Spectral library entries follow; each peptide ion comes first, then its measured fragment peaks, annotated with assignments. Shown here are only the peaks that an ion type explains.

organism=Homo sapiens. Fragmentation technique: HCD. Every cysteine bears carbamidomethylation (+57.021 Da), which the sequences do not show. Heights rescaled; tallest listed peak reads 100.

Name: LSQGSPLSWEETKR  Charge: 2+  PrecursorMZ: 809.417
175.1192 26 y1
186.0878 5 int QG
273.1203 7 int SQG
404.2627 8 y3
445.2428 5 a5
455.2262 24 b5-H2O
473.2362 23 b5
573.3016 11 y9^2
645.3334 6 y11^2
662.3533 8 y5
700.8499 20 y12-NH3^2
709.3610 37 y12^2
743.8724 6 y13-H2O^2
752.8731 35 y13^2
800.4112 83 p-H2O^2
848.4285 22 y6
935.4607 26 y7
1145.5962 100 y9
1232.6370 10 y10
1289.6591 34 y11
Match confidence: firm, 99%

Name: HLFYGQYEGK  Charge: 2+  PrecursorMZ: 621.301
86.0970 14 imm(L/I)
101.0714 4 imm(Q)
101.1077 2 imm(K)
102.0555 6 imm(E)
110.0716 100 imm(H)
120.0810 11 imm(F)
129.1024 20 y1-H2O
130.0864 6 y1-NH3
136.0758 24 imm(Y)
147.1127 9 y1
186.0874 5 int GQ
186.1237 7 y2-H2O
187.1074 2 y2-NH3
204.1343 34 y2
223.1552 88 a2
233.1650 4 int LF-CO
251.1501 82 b2
261.1601 3 int LF
283.1436 3 int FY-CO
293.1123 3 int YE
311.1391 4 int FY
315.1661 11 y3-H2O
333.1766 9 y3
349.1508 8 int YGQ
380.2078 24 b3-H2O
398.2186 10 b3
496.2402 17 y4
561.2843 5 b4
607.2722 3 y5-NH3
612.2925 4 p-H2O^2
618.3005 3 b5
624.3019 2 y5
681.3203 18 y6
746.3621 13 b6
844.3829 19 y7
909.4241 5 b7
974.4332 2 y8-NH3
991.4514 56 y8
1038.4656 6 b8
1104.5372 18 y9
Match confidence: firm, 99%